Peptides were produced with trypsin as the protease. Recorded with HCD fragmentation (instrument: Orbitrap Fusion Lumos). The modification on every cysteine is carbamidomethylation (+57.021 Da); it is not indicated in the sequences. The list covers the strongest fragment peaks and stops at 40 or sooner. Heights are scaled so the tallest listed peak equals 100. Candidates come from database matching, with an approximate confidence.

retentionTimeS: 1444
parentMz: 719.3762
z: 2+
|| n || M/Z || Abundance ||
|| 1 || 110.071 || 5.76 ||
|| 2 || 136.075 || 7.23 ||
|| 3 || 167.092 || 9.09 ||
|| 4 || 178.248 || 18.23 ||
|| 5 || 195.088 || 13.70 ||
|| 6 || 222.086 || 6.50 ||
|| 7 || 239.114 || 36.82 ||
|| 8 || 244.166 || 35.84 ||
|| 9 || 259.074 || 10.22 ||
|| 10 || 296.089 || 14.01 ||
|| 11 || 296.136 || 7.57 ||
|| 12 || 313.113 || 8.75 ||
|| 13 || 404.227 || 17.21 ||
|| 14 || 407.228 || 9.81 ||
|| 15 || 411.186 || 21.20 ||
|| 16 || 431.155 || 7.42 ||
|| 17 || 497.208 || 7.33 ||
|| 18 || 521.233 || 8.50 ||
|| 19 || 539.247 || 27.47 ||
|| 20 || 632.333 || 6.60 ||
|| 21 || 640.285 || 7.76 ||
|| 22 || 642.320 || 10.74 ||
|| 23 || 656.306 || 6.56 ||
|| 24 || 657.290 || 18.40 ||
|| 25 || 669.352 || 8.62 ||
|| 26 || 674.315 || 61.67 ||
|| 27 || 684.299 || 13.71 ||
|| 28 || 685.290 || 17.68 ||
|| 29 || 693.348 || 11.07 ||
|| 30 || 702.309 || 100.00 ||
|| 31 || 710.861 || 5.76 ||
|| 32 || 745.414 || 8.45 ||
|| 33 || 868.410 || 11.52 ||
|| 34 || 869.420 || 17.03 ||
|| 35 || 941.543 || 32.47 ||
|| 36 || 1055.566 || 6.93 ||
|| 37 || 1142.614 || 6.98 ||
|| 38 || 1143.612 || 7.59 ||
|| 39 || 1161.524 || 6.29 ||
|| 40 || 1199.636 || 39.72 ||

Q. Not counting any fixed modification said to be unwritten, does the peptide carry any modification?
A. No, nothing to report.

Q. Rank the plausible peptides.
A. THGSNPVILDTAGR - secure, 99%

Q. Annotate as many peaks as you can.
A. 110.071 -> Imm-H, 239.114 -> b2, 296.136 -> b3, 404.227 -> y4, 497.208 -> b5, 632.333 -> y6, 710.861 -> prec-NH3++, 745.414 -> y7, 941.543 -> y9, 1055.566 -> y10, 1142.614 -> y11, 1143.612 -> y11 iso1, 1199.636 -> y12

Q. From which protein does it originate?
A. Signal recognition particle protein (ffh, Q2RJV8), residues 182 to 195; it is shared, with other genes numbering 1.

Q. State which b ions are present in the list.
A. b2, b3 and b5.

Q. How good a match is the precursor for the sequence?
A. We calculate m/z 719.3759, so the error is +0.5 ppm.

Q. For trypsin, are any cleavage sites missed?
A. It has none.